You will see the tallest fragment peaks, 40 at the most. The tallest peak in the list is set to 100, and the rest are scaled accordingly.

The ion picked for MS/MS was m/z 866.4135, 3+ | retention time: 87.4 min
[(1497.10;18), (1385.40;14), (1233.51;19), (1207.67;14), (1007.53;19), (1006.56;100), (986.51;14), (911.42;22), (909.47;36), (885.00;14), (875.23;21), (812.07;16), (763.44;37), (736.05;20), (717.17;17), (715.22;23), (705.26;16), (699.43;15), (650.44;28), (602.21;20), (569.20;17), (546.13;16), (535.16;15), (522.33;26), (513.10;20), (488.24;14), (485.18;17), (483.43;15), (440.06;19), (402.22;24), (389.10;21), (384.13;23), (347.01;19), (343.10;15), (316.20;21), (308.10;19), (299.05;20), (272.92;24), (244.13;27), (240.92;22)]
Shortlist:
#1 C(pyrocam)EEEGEC(cam)PYQVNLPPLTIQLPK - 0.40
Precursor neutral mass: 2596.219 Da
Fragment assignments:
mz,ion
1006.56,y9+
909.47,y8+
244.13,y2+
402.22,b3+
272.92,b2+
384.13,b3-H2O+
513.10,b4-H2O+
1007.53,y9+ 13C
1233.51,y11+
717.17,b6+
569.20,b9++
485.18,y4+
699.43,y6+

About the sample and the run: The proteins underwent trypsin digestion. Method used for fragmentation: HCD. Fragment tolerance: 0.5 m/z.